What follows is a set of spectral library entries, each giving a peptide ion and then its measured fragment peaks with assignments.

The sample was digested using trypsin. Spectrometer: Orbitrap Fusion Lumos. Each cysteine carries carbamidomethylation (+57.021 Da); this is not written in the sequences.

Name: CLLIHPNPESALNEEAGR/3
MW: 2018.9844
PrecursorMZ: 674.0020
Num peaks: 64
110.071 200 imm H
133.043 131 a1
155.118 77
161.038 48
175.118 66 y1
183.112 66
199.108 70 internal PE-CO
212.103 148 internal PN
227.102 107 internal PE
229.100 87
232.140 64 y2
235.119 62 internal HP
246.127 999 a2
251.150 95 internal IH
274.121 405 b2
296.123 78 internal PES-H2O
303.177 246 y3
314.134 72 internal PES
331.151 87
349.160 73 internal HPN
364.233 314 internal LIH
387.205 374 b3
432.219 302 y4
438.198 56 internal PNPE
462.248 48 internal IHPN
500.290 63 b4
543.251 83 y5-H2O
561.262 399 y5
575.334 110
609.353 101 a5
637.348 285 b5
658.277 167 y6-NH3
686.272 137
771.366 53 y7-NH3
773.434 106
788.388 556 y7
801.425 124
830.430 74 b7-H2O
831.417 136 b7-NH3
848.443 594 b7
859.426 299 y8
870.442 93
873.934 88 y16²⁺
888.458 54
929.433 57 y9-NH3
946.456 852 y9
1046.539 130 a9
1074.536 188 b9
1075.505 131 y10
1143.559 356 b10-H2O
1155.528 66 y11-NH3
1161.568 164 b10
1172.552 594 y11
1186.609 50
1214.598 92 b11-H2O
1215.582 74 b11-NH3
1232.608 203 b11
1286.591 59 y12
1346.742 87
1365.627 78 y13-H2O
1383.647 560 y13
1502.693 141 y14-H2O
1520.708 111 y14
1860.958 47
Assignment confidence: 99%

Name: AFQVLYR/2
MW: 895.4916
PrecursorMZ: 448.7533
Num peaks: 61
101.071 206 imm Q
110.071 33
116.800 11
120.081 876 imm F
129.102 115
129.111 17
130.086 22
136.075 95 imm Y
147.113 99
151.148 14
158.092 32 y1-NH3
165.102 51
169.451 15
175.119 242 y1
178.191 69
182.129 35
183.113 62
186.123 70
187.107 27
191.118 742 a2
200.139 39 internal QV-CO
204.134 545
206.092 33
210.123 24
217.133 322
219.112 141 b2
224.782 20
226.136 38
228.134 66 internal QV
233.164 59
236.139 19
242.155 18
245.128 171
249.160 24 internal LY-CO
259.107 31
276.134 82 internal FQ
277.154 25 internal LY
302.149 141
320.160 59
321.154 119 y2-NH3
327.049 43
338.182 229 y2
341.218 21 internal QVL
343.173 25
347.169 83 b3
351.202 448
360.201 22
361.187 58
430.246 94
434.238 52 y3-NH3
451.265 447 y3
489.239 25
533.305 27 y4-NH3
550.333 722 y4
622.421 19
636.314 116
660.381 389
661.368 323 y5-NH3
678.392 999 y5
825.456 34 y6
867.674 21
Assignment confidence: 99%

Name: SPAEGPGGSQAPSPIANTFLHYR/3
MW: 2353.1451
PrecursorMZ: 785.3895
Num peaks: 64
120.080 83 imm F
129.102 108
147.112 169
157.097 193 a2
175.118 87 y1
183.149 225 internal PI-CO
185.092 247 b2
201.123 96
211.144 97 internal PI
229.117 314
238.119 81 b3-H2O
256.129 180 b3
261.159 98 internal FL
276.171 96
294.180 242
295.183 674
296.149 77
338.183 85 y2
342.202 220
343.205 842
377.186 88
385.170 125 b4
392.208 76
395.224 72
427.192 79 internal PGGSQ
441.249 74
442.191 86 b5
442.254 184
443.254 479
462.269 92
463.278 194
470.207 89
475.241 197 y3
490.276 98
491.276 301
524.260 77
555.337 142
556.339 253
557.341 271
588.325 175 y4
596.275 71
639.347 86
653.297 69
686.386 73
722.316 116 b9-H2O
735.393 224 y5
739.337 115
836.443 194 y6
850.367 175 b10-H2O
868.376 181 b10
921.404 176 b11-H2O
939.412 336 b11
950.483 463 y7
1004.486 170 y8-NH3
1021.519 877 y8
1105.496 106 b13-H2O
1123.507 75 b13
1134.603 182 y9
1214.630 166 y10-NH3
1231.657 999 y10
1318.688 172 y11
1415.744 697 y12
1417.737 94
1486.779 87 y13
Assignment confidence: 98%

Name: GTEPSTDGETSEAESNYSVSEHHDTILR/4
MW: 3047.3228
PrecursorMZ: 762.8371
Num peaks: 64
102.055 396 imm E
131.081 111 a2
136.075 125 imm Y
141.065 363 b2-H2O
159.076 138 b2
171.075 71
175.118 159 y1
185.090 61 internal PS
199.070 89 internal TD-H2O
201.085 87 internal EA
202.081 74 internal SN
217.081 111 internal TD
250.116 61
268.127 81
270.108 352 b3-H2O
288.117 92 b3
307.142 57
312.113 67
370.148 57
401.164 217 internal PSTD
502.333 270 y4
551.205 58
552.237 167
587.228 207 internal PSTDGE
603.817 142 y10²⁺
604.311 92
617.362 235 y5
652.256 66
670.269 147 b7-H2O
688.272 121 b7
745.379 149
754.419 482 y6
886.342 124
891.473 475 y7
894.927 137
895.412 60
904.355 140
915.401 73
921.737 101
929.441 306 y16²⁺
957.370 94 b10-H2O
975.379 80 b10
1020.522 158 y8
1037.470 129 y18²⁺
1087.989 145 y19²⁺
1088.509 167
1104.428 60
1107.552 752 y9
1109.537 69
1181.008 65
1206.597 87
1293.650 999 y11
1456.712 480 y12
1570.756 287 y13
1639.771 118 y14-H2O
1657.787 986 y14
1751.777 85
1768.817 302 y15-H2O
1786.826 495 y15
1840.816 206 y16-NH3
1858.862 509
1968.880 196 y17-H2O
1986.894 184 y17
2074.913 161
Assignment confidence: 99%

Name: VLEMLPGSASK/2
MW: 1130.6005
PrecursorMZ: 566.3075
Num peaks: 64
110.071 24
115.050 18
120.081 229
129.102 31 y1-H2O
143.118 115
147.113 25 y1
159.091 42
166.086 71
171.113 64
185.165 485 a2
191.118 65
213.159 250 b2
215.139 36 internal LE-CO
219.113 25
228.133 26
230.077 138
233.096 21 internal EM-CO
234.144 20 y2
242.113 26 internal PGS
243.134 85 internal LE
261.090 51 internal EM
281.113 150
284.171 21
285.154 48
295.140 30
302.080 34
305.181 34 y3
313.151 47 internal PGSA
342.201 161 b3
350.153 23
373.190 23
374.173 80 internal LEM
378.147 31
382.171 57
392.213 37 y4
395.155 24
396.157 62
397.247 21
400.181 127 internal PGSAS
418.193 40
449.235 45 y5
456.218 23
473.244 42 b4
489.277 20
515.252 21
528.277 88 y6-H2O
546.287 999 y6
548.251 51
557.280 17
641.360 26 y7-H2O
648.282 38
659.371 197 y7
699.415 28
700.421 56
790.411 214 y8
818.394 16
819.399 21
889.433 22
890.444 85
901.444 81 y9-H2O
919.453 428 y9
976.462 29
977.462 58
1032.534 67 y10
Assignment confidence: 99%